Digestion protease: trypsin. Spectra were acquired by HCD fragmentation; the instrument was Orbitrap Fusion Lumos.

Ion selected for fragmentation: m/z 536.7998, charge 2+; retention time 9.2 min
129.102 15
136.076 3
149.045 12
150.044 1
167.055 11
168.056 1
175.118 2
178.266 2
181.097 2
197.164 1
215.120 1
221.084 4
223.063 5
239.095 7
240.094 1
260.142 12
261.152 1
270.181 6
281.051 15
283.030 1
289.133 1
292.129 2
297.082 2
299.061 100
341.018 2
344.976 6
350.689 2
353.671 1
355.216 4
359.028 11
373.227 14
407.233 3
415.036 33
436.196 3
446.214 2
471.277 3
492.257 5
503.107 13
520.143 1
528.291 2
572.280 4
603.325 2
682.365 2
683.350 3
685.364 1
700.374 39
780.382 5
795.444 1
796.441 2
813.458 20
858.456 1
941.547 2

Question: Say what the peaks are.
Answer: 261.152 is y(2); 603.325 is y(5); 700.374 is y(6); 350.689 is y(6)^2; 813.458 is y(7); 407.233 is y(7)^2; 941.547 is y(8); 471.277 is y(8)^2; 260.142 is b(2); 373.227 is b(3); 129.102 is y(1)-H2O; 682.365 is y(6)-H2O; 683.350 is y(6)-NH3; 795.444 is y(7)-H2O; 796.441 is y(7)-NH3; 355.216 is b(3)-H2O; 528.291 is parent-NH3^2

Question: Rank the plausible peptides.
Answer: MKLPGRENK
Estimated confidence: very strong, 99%
Close rivals: n/a

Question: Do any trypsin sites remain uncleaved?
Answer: 2 missed: after K2 and R6.

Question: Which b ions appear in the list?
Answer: b2 and b3.